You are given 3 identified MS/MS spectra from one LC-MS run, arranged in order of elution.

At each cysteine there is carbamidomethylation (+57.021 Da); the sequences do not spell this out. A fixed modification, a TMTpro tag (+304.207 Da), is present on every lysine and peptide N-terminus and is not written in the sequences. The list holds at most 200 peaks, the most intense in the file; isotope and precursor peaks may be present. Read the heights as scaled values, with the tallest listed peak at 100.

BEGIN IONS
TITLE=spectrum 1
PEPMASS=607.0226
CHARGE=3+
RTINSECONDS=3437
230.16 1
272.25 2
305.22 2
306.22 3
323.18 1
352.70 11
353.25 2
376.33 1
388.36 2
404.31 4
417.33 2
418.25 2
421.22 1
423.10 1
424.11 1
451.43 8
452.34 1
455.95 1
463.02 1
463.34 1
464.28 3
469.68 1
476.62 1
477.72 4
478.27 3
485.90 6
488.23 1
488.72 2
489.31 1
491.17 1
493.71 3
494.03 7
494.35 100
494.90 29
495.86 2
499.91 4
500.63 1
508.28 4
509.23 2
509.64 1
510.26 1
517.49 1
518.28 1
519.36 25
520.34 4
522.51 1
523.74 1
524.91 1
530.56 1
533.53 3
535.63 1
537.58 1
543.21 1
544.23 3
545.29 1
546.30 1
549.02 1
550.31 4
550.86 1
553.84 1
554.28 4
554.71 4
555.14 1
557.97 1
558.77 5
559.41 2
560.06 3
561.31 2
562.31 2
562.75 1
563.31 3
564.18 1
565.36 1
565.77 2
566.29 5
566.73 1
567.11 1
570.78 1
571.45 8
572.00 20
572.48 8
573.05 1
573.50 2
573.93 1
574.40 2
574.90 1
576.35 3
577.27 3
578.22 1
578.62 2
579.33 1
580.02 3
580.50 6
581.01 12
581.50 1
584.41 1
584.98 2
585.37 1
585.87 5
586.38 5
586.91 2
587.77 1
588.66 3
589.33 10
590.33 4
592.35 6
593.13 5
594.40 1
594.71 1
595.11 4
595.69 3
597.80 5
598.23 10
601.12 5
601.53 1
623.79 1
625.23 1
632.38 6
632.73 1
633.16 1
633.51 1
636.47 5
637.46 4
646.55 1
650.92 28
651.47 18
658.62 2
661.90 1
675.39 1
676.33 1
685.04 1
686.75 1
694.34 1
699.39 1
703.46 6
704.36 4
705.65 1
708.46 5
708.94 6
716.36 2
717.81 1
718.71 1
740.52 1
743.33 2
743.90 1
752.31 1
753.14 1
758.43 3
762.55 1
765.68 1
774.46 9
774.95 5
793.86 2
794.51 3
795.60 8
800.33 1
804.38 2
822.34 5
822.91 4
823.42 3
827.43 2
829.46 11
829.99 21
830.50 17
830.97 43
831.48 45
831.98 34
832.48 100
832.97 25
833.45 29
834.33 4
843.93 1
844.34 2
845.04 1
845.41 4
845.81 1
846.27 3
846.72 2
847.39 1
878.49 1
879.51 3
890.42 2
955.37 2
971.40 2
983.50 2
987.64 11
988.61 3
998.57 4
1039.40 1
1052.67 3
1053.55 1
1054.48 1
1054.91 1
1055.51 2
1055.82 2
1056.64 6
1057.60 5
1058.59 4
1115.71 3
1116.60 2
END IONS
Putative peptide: VDLAEPGEKPR
Probability: 99%
Fragment annotation: y3^2 or b4^2 (352.70) | b1 (404.31) | b2 (519.36) | b2+i (520.34) | b3 (632.38) | y9^2 (650.92) | b4 (703.46) | b9^2 (774.46) | b5 (832.48) | y6 (987.64) | y6+i (988.61) | b8 (1115.71)

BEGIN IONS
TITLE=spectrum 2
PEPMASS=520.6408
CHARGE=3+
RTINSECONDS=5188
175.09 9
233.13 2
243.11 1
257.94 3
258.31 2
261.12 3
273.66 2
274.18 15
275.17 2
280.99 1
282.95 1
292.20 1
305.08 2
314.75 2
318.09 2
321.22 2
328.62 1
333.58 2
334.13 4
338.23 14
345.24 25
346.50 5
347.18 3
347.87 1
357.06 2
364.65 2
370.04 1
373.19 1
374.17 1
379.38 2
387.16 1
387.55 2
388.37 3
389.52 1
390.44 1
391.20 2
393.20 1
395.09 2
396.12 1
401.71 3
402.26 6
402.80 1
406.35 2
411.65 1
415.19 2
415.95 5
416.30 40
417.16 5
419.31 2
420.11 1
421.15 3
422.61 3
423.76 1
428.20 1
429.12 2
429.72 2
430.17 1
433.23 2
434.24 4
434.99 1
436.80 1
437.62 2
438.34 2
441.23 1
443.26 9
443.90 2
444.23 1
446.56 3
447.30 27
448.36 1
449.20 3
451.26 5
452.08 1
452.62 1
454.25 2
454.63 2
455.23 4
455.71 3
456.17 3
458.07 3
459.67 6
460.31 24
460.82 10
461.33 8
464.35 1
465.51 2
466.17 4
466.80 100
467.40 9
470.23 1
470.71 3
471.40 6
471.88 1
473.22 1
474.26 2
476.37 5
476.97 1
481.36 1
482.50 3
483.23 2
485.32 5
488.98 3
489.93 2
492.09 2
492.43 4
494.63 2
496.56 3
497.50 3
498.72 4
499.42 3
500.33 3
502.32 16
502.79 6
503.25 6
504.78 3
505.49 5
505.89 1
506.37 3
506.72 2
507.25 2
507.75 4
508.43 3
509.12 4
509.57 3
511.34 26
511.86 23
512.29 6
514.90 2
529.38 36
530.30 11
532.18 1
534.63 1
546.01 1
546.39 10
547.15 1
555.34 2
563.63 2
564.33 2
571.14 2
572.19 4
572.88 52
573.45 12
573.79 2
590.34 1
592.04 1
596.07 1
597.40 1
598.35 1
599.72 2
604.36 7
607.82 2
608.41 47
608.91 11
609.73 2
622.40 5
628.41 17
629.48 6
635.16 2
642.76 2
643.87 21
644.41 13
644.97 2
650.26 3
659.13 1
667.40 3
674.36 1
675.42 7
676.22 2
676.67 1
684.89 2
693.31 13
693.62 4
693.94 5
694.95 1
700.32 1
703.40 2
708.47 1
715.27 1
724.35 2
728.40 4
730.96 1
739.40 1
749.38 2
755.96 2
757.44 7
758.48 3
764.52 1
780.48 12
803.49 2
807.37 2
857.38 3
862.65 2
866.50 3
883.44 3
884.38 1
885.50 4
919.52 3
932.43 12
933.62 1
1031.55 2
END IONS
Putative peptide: GALEQEVLAAVR
Probability: 99%
Fragment annotation: y1 (175.09) | y2 (274.18) | b4^2 (338.23) | y3 (345.24) | y4 (416.30) | y4+i (417.16) | b2 (433.23) | y8^2 (443.26) | b6^2 (466.80) | y5-18 (511.34) | y5 (529.38) | y5+i (530.30) | b3 (546.39) | b8^2 (572.88) | b9^2 (608.41) | y6 (628.41) | y6+i (629.48) | b10^2 (643.87) | b4 (675.42) | b11^2 (693.31) | y7 (757.44) | y7+i (758.48) | b5 (803.49) | y8 (885.50) | b6 (932.43) | b6+i (933.62) | b7 (1031.55)

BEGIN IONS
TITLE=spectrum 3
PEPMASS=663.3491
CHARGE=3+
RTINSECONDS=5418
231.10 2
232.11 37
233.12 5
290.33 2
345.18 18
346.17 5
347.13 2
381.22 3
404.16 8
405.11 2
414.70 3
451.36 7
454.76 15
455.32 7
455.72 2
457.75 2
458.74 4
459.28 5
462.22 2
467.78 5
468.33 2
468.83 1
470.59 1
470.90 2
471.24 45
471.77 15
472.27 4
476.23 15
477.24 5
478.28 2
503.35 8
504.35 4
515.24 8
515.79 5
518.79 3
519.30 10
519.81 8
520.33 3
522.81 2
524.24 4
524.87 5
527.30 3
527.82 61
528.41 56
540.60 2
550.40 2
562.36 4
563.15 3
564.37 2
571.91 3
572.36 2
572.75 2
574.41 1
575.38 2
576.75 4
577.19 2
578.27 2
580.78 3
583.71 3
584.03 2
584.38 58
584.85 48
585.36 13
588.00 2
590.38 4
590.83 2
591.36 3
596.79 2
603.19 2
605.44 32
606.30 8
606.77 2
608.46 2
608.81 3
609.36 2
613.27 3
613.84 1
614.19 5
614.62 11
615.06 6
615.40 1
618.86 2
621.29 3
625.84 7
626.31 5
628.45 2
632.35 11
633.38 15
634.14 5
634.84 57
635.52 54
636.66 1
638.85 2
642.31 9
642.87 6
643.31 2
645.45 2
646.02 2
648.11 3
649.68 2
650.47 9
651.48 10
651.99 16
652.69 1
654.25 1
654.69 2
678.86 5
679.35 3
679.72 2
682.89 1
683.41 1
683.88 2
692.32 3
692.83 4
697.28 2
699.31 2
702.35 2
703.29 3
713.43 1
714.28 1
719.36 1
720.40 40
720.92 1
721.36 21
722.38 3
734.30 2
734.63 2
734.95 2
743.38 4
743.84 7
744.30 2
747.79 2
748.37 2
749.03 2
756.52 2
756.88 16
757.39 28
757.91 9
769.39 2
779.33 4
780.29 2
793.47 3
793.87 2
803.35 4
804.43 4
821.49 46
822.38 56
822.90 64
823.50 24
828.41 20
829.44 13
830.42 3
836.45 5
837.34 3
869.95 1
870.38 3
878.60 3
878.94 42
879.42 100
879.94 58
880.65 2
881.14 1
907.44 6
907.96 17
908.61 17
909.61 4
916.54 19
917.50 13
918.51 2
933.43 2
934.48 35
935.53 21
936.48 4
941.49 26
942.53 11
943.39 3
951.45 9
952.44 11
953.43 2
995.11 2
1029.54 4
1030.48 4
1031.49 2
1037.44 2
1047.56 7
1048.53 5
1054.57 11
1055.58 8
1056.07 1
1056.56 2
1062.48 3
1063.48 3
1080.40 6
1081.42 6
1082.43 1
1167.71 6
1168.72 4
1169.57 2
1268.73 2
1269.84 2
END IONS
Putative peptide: SSYGEILLTDEMLGR
Probability: 99%
Fragment annotation: y2 (232.11) | y3 (345.18) | y4 (476.23) | y4+i (477.24) | b7^2 (527.82) | b8^2 (584.38) | y5 (605.44) | y5+i (606.30) | b9^2 (634.84) | b3 (642.31) | y6 (720.40) | b11^2 (757.39) | y7 (821.49) | b12^2 (822.90) | b5 (828.41) | b5+i (829.44) | b13^2 (879.42) | b14^2 (907.96) | y8 (934.48) | y8+i (935.53) | b6 (941.49) | b6+i (942.53) | y9 (1047.56) | y9+i (1048.53) | b7 (1054.57) | b7+i (1055.58) | b8 (1167.71) | b8+i (1168.72)

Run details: The sample material stems from Streptomyces formicae. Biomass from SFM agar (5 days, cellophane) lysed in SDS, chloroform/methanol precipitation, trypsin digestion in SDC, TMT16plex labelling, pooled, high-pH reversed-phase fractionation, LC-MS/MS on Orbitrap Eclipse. Experimental condition: material: whole-cell biomass; medium: SFM agar; time: 5 days growth. The peptides result from digestion with trypsin. Instrument: Orbitrap Eclipse; fragmentation: CID. Fragment tolerance: 0.5 m/z.